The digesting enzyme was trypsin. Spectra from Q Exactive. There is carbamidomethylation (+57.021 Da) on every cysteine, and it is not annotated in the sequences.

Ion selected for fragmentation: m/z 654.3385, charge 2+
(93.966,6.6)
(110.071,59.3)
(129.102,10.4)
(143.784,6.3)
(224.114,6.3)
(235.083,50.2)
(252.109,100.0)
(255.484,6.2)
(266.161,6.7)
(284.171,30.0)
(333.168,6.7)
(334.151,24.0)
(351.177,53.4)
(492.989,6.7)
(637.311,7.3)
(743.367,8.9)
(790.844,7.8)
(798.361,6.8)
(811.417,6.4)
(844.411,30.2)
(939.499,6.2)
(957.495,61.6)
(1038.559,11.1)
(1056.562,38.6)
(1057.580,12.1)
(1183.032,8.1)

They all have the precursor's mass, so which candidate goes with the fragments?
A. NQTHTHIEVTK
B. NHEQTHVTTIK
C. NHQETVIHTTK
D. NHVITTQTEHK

The answer is D. The matched b and y ions number 0 for A, 2 for B, 2 for C and 7 for D.

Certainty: near certain
What each peak is: 284.171 y2 +HK | 743.367 y6 | 844.411 y7 +T | 957.495 y8 +I | 1056.562 y9 +V | 252.109 b2 +NH | 351.177 b3 +V | 129.102 y1-H2O | 266.161 y2-H2O | 1038.559 y9-H2O | 235.083 b2-NH3 | 333.168 b3-H2O | 334.151 b3-NH3 | 224.114 a2 | 110.071 H immonium